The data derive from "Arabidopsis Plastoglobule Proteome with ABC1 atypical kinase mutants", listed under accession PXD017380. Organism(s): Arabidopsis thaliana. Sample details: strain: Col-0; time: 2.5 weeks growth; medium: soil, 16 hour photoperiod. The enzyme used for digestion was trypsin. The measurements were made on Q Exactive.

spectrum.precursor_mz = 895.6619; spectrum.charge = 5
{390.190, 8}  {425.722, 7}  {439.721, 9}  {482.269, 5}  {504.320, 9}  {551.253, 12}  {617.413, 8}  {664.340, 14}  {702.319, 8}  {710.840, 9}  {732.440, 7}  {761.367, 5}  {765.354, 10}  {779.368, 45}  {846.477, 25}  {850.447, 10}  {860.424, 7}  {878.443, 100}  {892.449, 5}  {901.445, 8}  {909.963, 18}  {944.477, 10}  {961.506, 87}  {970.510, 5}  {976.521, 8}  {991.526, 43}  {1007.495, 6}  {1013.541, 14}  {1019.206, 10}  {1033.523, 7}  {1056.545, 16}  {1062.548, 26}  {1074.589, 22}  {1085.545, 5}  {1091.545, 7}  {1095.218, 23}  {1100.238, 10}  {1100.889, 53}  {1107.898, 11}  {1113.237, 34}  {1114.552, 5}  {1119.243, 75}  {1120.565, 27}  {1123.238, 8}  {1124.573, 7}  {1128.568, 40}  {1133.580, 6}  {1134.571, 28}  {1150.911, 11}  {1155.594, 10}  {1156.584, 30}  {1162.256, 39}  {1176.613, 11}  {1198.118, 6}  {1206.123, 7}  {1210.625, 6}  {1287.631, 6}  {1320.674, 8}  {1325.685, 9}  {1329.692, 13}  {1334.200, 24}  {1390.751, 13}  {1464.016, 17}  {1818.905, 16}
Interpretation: no reliable match
Observed mass: 4473.273 Da